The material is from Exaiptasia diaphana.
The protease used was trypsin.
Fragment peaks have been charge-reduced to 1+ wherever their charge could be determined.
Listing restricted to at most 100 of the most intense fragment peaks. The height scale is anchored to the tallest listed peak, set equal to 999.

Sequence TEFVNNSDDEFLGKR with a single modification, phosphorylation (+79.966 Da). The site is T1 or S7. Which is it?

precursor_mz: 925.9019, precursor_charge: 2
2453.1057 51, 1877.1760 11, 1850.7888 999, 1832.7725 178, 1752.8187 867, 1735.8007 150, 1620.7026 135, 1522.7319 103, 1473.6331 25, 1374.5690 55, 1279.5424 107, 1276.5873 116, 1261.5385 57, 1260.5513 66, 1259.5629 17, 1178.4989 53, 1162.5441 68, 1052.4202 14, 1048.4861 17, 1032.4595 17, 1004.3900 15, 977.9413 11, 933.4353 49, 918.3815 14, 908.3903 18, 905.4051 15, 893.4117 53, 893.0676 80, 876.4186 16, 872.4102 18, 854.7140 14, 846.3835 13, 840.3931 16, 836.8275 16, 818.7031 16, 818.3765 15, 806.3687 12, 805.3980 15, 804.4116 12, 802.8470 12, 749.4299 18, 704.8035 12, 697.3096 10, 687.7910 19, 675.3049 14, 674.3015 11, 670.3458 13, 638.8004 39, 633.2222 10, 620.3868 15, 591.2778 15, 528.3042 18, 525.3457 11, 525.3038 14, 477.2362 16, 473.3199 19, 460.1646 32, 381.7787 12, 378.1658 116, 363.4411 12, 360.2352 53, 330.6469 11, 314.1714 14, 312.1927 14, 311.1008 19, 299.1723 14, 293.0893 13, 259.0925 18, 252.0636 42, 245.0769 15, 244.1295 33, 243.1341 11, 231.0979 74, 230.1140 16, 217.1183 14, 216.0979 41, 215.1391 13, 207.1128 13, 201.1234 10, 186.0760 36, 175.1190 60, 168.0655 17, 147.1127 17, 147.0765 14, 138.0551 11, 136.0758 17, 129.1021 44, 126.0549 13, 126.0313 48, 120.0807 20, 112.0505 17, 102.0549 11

S7, not T1, is consistent with b2 at 231.0979, b3 at 378.1658 and y13 at 1620.7026. S7 bears the modification, and the peptide is TEFVNNS[+79.9663]DDEFLGKR.

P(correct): 0.99
What each peak is:
1850.7888	prec
1620.7026	y13
378.1658	b3
1276.5873	y11-H3PO4
1522.7319	y13-H3PO4
231.0979	b2
1162.5441	y10-H3PO4
175.1190	y1
1374.5690	y11
360.2352	y3
638.8004	y11-H3PO4(2+)
1473.6331	y12
120.0807	immonium F
473.3199	y4
687.7910	y11(2+)
749.4299	y6
477.2362	b4
620.3868	y5
591.2778	b5
1004.3900	b9-H3PO4
102.0549	immonium E